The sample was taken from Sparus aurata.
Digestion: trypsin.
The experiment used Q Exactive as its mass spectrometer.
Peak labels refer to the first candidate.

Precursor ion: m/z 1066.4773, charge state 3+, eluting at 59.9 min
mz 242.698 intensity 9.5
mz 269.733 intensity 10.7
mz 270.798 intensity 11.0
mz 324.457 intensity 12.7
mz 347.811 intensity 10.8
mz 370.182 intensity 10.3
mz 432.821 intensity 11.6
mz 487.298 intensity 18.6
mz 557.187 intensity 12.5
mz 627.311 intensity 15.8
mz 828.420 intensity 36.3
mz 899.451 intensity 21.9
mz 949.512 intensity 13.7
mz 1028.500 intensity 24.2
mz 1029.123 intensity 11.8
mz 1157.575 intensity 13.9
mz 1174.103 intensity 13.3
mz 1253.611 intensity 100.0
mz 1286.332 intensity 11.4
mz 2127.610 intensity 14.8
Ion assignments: 487.298: y5, 828.420: y8, 899.451: y9, 1028.500: y10, 1253.611: y12, 627.311: y12^2, 557.187: b5-H2O
Top candidate: ESDQDPNQAASEGSEVTAQPQEAPEDAAVAR
Estimated probability: 60%
Could also be: none of these (40%)